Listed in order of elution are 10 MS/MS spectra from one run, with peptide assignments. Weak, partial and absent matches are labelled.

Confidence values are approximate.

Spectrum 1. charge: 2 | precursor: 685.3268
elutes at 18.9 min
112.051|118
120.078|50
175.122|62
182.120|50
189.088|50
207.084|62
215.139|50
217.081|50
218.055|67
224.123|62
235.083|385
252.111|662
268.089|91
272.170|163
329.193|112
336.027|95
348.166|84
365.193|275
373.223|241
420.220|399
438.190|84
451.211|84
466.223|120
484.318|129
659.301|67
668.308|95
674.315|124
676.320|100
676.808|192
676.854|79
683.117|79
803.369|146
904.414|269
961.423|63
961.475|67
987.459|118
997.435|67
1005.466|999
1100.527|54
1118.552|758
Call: NHITTEWDTPR, 0.99
Precursor mass error: -2.3 ppm
Observed mass: 1368.639 Da
Peaks accounted for:
mz,ion
175.122,y1
272.170,y2
373.223,y3
674.315,y5
803.369,y6
904.414,y7
1005.466,y8
1118.552,y9
252.111,b2
365.193,b3
997.435,b8
987.459,y8-H2O
1100.527,y9-H2O
235.083,b2-NH3
348.166,b3-NH3
676.320,parent-H2O 2+
676.808,parent-NH3 2+
189.088,internal-DT-CO
215.139,internal-IT
217.081,internal-DT

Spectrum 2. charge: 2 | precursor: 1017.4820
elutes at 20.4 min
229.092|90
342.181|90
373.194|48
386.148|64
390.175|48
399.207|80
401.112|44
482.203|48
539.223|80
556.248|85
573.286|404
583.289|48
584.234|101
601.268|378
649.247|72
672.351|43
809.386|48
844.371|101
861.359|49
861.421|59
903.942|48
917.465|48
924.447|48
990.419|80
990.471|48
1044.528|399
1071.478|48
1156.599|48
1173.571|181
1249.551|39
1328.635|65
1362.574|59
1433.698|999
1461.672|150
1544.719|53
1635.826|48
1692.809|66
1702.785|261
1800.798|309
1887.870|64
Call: NNLGW[+15.9949]PYEPFQVPDDVK, 0.75
Observed mass: 2032.949 Da
Peaks accounted for:
mz,ion
573.286,y5
672.351,y6
1044.528,y9
1173.571,y10
1433.698,y12
229.092,b2
342.181,b3
601.268,b5
990.419,b8
1461.672,b12
809.386,y13-H2O 2+

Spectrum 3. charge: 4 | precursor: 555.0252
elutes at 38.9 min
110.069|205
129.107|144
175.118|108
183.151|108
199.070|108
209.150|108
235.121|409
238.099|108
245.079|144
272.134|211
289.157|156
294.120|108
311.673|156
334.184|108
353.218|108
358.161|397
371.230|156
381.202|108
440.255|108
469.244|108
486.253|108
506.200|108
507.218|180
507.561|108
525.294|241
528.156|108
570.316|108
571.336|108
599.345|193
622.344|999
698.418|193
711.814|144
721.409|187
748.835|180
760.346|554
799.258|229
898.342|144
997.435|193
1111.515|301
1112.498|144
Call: KLEDIVPSSHN[+0.9840]C[+57.0215]DVPHVNR, 0.95
Precursor mass error: +3.3 ppm
Observed mass: 2216.072 Da
Peaks accounted for:
mz,ion
175.118,y1
289.157,y2
525.294,y4
622.344,y5
311.673,y5 2+
721.409,y6
1111.515,y9
711.814,y12 2+
760.346,y13 2+
507.218,y13 3+
371.230,b3
486.253,b4
599.345,b5
698.418,b6
748.835,b13 2+
272.134,y2-NH3
353.218,b3-H2O
235.121,b4-NH3 2+
245.079,internal-ED
358.161,internal-LED
528.156,internal-HN[+0.9840]C[+57.0215]D
110.069,imm(H)

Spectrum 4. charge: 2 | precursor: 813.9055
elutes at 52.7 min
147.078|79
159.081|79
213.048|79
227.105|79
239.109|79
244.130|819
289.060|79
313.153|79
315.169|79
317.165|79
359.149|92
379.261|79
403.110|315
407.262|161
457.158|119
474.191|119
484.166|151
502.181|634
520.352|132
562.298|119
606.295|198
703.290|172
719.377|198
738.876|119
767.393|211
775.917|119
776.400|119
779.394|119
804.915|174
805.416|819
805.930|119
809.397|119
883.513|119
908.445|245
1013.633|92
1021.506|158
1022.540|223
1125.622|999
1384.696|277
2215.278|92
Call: DGDDVPPLVIGFSAPQ, 0.90
Precursor mass error: +1.7 ppm
Observed mass: 1625.796 Da
Peaks accounted for:
mz,ion
147.078,y1
244.130,y2
315.169,y3
606.295,y6
719.377,y7
1125.622,y11
403.110,b4
502.181,b5
908.445,b9
1021.506,b10
227.105,y2-NH3
484.166,b5-H2O
804.915,parent-H2O 2+
520.352,internal-PPLVI

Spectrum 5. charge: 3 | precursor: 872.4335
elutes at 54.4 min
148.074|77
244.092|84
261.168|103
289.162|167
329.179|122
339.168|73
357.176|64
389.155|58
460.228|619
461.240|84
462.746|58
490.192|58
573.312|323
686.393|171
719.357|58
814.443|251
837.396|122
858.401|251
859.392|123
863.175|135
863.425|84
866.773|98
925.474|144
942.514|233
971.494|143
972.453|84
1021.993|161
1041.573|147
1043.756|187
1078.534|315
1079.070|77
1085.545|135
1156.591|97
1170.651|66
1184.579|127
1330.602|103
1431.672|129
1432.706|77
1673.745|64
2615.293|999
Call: GRDTLGQ[+0.9840]EINVTC[+57.0215]EVQQLLGNNR, 0.80
Observed mass: 2614.279 Da
Peaks accounted for:
mz,ion
289.162,y2
460.228,y4
573.312,y5
686.393,y6
814.443,y7
942.514,y8
1041.573,y9
858.401,b8
971.494,b9
1184.579,b11
837.396,b15 2+
1021.993,b18 2+
1078.534,b19 2+
925.474,y8-NH3
1156.591,a11
2615.293,parent
339.168,internal-EIN-H2O
357.176,internal-EIN

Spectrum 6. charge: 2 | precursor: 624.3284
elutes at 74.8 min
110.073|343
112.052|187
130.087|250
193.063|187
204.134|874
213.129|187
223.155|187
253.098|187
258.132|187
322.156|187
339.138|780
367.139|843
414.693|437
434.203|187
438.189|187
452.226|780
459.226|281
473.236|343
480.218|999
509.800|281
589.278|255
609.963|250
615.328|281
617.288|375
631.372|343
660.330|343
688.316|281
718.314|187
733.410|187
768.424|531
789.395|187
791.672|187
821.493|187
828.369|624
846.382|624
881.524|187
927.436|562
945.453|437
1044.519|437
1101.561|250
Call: GGDHIHAGTVVGK, 0.99
Precursor mass error: +0.3 ppm
Observed mass: 1246.642 Da
Peaks accounted for:
mz,ion
204.134,y2
631.372,y7
768.424,y8
881.524,y9
509.800,y10 2+
367.139,b4
480.218,b5
617.288,b6
688.316,b7
846.382,b9
945.453,b10
473.236,b10 2+
1044.519,b11
1101.561,b12
130.087,y1-NH3
828.369,b9-H2O
414.693,b9-H2O 2+
927.436,b10-H2O
339.138,a4
452.226,a5
615.328,parent-H2O 2+
110.073,imm(H)

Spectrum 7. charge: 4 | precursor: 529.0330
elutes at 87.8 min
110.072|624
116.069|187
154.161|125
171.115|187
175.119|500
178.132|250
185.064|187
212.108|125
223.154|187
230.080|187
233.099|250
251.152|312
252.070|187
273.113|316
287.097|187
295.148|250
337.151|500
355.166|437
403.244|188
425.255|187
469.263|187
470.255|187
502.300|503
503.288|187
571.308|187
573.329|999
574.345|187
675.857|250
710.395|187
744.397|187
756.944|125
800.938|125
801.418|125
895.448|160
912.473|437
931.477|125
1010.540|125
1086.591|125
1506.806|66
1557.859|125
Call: DNGLLLHIH[+15.9949]RAM[+15.9949]HAVIDR, 0.65
Observed mass: 2112.103 Da
Peaks accounted for:
mz,ion
175.119,y1
502.300,y4
573.329,y5
710.395,y6
675.857,y11 2+
744.397,y12 2+
800.938,y13 2+
230.080,b2
287.097,b3
912.473,b16 2+
171.115,internal-GL
223.154,internal-LH-CO
251.152,internal-LH
110.072,imm(H)

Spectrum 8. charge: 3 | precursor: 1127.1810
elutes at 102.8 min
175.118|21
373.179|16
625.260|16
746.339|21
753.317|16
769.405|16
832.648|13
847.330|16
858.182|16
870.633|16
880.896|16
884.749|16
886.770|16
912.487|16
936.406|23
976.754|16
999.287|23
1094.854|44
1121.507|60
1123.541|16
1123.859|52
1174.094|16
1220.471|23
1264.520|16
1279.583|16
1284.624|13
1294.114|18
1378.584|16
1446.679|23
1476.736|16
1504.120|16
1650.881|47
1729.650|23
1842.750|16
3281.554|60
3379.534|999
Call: PQFDHQNS[+79.9663]SVSSYGDLPELQRPETSPLDR, 0.55; else PQFDHQNSS[+79.9663]VSSYGDLPELQRPETSPLDR, 0.25
The peaks do not settle the modification site.
Observed mass: 3378.521 Da
Peaks accounted for for the first candidate:
mz,ion
175.118,y1
769.405,y13 2+
1650.881,y14
1446.679,y25 2+
753.317,b6
1220.471,b10
1729.650,b15
1842.750,b16
936.406,b8-H3PO4
1121.507,parent-NH3 3+
3379.534,parent

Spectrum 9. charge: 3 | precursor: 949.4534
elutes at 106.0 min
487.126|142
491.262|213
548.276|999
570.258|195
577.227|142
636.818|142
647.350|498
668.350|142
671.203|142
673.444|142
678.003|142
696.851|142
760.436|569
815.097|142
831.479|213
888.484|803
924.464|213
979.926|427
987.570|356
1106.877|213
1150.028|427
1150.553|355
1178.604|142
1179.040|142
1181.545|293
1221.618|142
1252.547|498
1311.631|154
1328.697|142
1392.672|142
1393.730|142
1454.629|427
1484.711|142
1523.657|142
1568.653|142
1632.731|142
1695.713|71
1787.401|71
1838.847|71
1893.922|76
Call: DAVTHLTDAQEW[+15.9949]AGGGSM[+15.9949]VGALVGSTQR, 0.40
Observed mass: 2845.338 Da
Peaks accounted for:
mz,ion
491.262,y4
548.276,y5
647.350,y6
760.436,y7
831.479,y8
888.484,y9
987.570,y10
1221.618,y12
668.350,y14 2+
1392.672,y15
696.851,y15 2+
1181.545,b11
1454.629,b13
979.926,b19 2+
1150.028,b23 2+
1328.697,y15-CH4SO
1695.713,b17-NH3

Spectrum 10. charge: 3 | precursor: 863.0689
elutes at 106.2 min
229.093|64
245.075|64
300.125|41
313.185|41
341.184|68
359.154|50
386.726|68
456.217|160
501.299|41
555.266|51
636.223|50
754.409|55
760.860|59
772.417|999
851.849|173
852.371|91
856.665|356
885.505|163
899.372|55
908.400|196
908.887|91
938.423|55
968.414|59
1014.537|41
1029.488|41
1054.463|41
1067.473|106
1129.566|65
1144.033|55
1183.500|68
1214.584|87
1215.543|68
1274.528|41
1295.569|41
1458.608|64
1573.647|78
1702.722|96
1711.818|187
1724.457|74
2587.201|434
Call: NNAGYPHN[+0.9840]VVFDEDEIPSGVDVAK, 0.65; else NN[+0.9840]AGYPHNVVFDEDEIPSGVDVAK, 0.10; else N[+0.9840]NAGYPHNVVFDEDEIPSGVDVAK, 0.05
The peaks do not settle the modification site.
Observed mass: 2586.185 Da
Peaks accounted for for the first candidate:
mz,ion
772.417,y8
885.505,y9
1014.537,y10
1129.566,y11
760.860,y14 2+
229.093,b2
300.125,b3
968.414,b9
1067.473,b10
1458.608,b13
1573.647,b14
1702.722,b15
851.849,b15 2+
908.400,b16 2+
754.409,y8-H2O
899.372,b16-H2O 2+
245.075,internal-DE
359.154,internal-SGVD

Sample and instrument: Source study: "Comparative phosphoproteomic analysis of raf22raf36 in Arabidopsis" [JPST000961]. Taxonomy: Arabidopsis thaliana. Phosphopeptide-enriched protein digests from Arabidopsis plants analysed by LC-MS/MS on a TripleTOF 5600. The digesting enzyme was trypsin. Tandem mass spectra were obtained on TripleTOF 5600.